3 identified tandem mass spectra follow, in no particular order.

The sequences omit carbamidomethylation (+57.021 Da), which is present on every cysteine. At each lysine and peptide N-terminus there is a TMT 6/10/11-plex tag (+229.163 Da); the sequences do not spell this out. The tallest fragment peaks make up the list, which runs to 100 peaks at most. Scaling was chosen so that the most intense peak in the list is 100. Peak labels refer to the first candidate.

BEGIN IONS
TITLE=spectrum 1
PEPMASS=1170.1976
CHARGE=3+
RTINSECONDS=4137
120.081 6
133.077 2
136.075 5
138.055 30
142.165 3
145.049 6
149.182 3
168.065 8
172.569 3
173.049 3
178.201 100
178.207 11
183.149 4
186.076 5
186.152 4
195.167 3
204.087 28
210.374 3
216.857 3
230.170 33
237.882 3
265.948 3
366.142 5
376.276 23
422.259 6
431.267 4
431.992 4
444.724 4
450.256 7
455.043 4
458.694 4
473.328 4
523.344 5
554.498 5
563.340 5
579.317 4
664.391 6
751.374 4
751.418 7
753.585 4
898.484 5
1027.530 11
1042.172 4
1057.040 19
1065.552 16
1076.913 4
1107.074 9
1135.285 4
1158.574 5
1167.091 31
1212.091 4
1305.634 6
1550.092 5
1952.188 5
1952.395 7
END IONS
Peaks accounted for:
y1 +K: 376.28
y2 +F: 523.34
b2 +GY: 450.26
b3 +L: 563.34
b4 +T: 664.39
b5 +S: 751.42
b6 +F: 898.48
b7 +E: 1027.53
b8 +M: 1158.57
b9 +F: 1305.63
a2: 422.26
oxonium HexNAc fragment: 138.06
oxonium HexNAc-2H2O: 168.07
oxonium HexNAc-H2O: 186.08
oxonium HexNAc: 204.09
oxonium HexHexNAc: 366.14
Y0^2: 1065.55
Y1^2: 1167.09
imm(F): 120.08
imm(Y): 136.08
intact tag: 230.17
Shortlist:
  GYLTSFEMFN(HexNAc2Hex6)STFK	0.90
Matched intensity: 49%
Precursor neutral mass: 3507.571 Da
Order not fixed by the main ion series: G1-Y2, N10-T12

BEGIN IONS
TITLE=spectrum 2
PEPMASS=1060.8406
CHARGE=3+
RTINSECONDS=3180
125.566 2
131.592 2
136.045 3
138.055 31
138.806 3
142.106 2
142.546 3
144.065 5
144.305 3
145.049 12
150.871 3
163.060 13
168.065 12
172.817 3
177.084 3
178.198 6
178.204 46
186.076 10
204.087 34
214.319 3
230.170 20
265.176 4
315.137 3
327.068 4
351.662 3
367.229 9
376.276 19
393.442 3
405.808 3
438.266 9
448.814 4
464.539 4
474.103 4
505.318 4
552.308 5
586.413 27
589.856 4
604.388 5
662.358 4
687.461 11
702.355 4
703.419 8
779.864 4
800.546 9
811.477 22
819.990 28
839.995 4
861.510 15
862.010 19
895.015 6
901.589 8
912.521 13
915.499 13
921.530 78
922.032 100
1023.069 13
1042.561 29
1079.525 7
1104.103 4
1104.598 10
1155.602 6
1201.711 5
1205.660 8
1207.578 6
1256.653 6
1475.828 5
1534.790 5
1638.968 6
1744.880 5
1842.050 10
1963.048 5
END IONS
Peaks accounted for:
y1 +K: 376.28
y3 +PL: 586.41
y4 +T: 687.46
y5 +L: 800.55
y6 +T: 901.59
y8 +NW: 1201.71
b1 +H: 367.23
b2 +A: 438.27
b3 +N: 552.31
oxonium HexNAc fragment: 138.06
oxonium HexNAc fragment: 144.07
oxonium HexNAc-2H2O: 168.07
oxonium HexNAc-H2O: 186.08
oxonium HexNAc: 204.09
Y0^2: 819.99
Y1^2: 921.53
Y2^2: 1023.07
Y3^2: 1104.10
Y0: 1638.97
Y1: 1842.05
intact tag: 230.17
Y1^2 iso1: 922.03
Y3^2 iso1: 1104.60
Shortlist:
  HAN(HexNAc2Hex7)WTLTPLK via the M+1 peak	0.90
Matched intensity: 57%
Precursor neutral mass: 3179.500 Da (M+1 peak)
Order not fixed by the main ion series: P8-L9

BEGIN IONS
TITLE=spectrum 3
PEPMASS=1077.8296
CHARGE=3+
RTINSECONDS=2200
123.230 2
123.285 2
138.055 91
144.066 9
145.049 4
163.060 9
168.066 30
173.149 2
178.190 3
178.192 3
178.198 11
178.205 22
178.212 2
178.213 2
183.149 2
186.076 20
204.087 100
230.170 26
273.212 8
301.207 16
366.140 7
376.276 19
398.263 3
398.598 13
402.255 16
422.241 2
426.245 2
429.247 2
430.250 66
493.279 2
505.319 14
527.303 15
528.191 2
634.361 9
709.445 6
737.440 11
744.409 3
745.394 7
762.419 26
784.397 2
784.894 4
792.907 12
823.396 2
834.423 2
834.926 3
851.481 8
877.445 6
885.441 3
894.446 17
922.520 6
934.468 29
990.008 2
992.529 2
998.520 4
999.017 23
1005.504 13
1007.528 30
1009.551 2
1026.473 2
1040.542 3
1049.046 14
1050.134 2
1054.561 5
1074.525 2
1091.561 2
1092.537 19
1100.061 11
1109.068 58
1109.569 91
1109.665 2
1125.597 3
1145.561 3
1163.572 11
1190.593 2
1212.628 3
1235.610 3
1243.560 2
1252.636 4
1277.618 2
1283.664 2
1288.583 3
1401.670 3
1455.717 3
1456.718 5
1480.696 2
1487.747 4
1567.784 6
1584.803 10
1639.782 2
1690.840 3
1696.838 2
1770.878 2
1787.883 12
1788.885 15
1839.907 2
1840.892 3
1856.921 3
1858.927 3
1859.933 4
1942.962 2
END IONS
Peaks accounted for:
y1 +K: 376.28
y2 +E: 505.32
y3 +E: 634.36
y4 +Q: 762.42
y5 +D: 877.45
y6 +G: 934.47
y7 +A: 1005.50
y8 +S: 1092.54
y9 +A: 1163.57
y10 +N: 1277.62
y12 +PL: 1487.75
y13 +P: 1584.80
y13^2: 792.91
b1 +A: 301.21
b2 +E: 430.25
b3 +P: 527.30
b5 +PL: 737.44
b6 +N: 851.48
b7 +A: 922.52
b8 +S: 1009.55
b11 +AGD: 1252.64
y4-H2O: 744.41
y4-NH3: 745.39
y8-H2O: 1074.53
y9-H2O: 1145.56
y13-NH3: 1567.78
y13-NH3^2: 784.40
y14-NH3: 1696.84
b8-NH3: 992.53
b11-NH3: 1235.61
a1: 273.21
a2: 402.26
a5: 709.45
oxonium HexNAc fragment: 138.06
oxonium HexNAc fragment: 144.07
oxonium HexNAc-2H2O: 168.07
oxonium HexNAc-H2O: 186.08
oxonium HexNAc: 204.09
oxonium HexHexNAc: 366.14
oxonium Hex2HexNAc: 528.19
Y0^2: 1007.53
Y1^2: 1109.07
internal-PPLN: 422.24
internal-PPLNA: 493.28
intact tag: 230.17
y13-NH3^2 iso1: 784.89
Y1^2 iso1: 1109.57
Shortlist:
  AEPPLN(HexNAc2Hex5)ASAGDQEEK via the M+1 peak	0.90
Matched intensity: 76%
Precursor neutral mass: 3230.467 Da (M+1 peak)
Order not fixed by the main ion series: P4-L5

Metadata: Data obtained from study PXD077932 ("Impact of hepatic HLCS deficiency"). The sample was taken from Mus musculus. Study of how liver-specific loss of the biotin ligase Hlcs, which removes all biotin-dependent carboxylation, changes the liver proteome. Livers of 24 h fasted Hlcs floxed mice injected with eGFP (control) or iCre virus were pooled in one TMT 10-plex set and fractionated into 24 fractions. Experimental condition: run type: fraction series; material: liver; genotype: Hlcs floxed; time: 24 h fasted; tmt mix: eGFP-injected control and iCre-injected Hlcs liver knockout; fraction: 11. Enzymatic digestion was performed using trypsin. Run on Orbitrap Fusion Lumos, fragmented with HCD.